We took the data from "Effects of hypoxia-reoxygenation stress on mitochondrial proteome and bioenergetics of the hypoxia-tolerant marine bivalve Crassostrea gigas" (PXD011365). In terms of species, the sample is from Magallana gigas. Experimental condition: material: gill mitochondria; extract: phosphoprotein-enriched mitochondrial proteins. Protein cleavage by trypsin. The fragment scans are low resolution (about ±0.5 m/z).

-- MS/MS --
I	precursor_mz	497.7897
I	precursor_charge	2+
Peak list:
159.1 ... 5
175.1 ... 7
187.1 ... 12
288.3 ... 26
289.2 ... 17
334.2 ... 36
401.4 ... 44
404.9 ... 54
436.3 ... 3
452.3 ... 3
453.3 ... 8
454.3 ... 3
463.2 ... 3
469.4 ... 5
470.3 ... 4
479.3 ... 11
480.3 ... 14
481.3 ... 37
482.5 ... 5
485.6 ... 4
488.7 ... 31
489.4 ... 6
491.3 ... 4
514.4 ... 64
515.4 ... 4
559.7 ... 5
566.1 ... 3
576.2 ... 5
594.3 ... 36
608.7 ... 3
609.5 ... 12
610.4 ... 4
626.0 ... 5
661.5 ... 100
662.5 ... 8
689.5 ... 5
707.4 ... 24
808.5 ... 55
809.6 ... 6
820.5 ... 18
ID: DAFFLILR (0.99)
Elemental formula: C49H75N11O11 | Precursor mass error: +0.1 ppm | Share of listed intensity explained: 84% | Bonds covered: 6 of 7 | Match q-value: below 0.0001 | From protein: Choline transporter-like protein (CGI_10004451, K1PXL4) | Observed mass: 993.565 Da
Fragment assignments: 159.1: a2 | 175.1: y1 | 187.1: b2 | 288.3: y2 | 334.2: b3 | 401.4: y3 | 404.9: y6++ | 453.3: a4 | 463.2: b4-H2O | 481.3: b4 | 488.7: prec-H2O++ | 514.4: y4 | 515.4: y4 isotope | 576.2: b5-H2O | 594.3: b5 | 661.5: y5 | 662.5: y5 isotope | 689.5: b6-H2O | 707.4: b6 | 808.5: y6 | 809.6: y6 isotope | 820.5: b7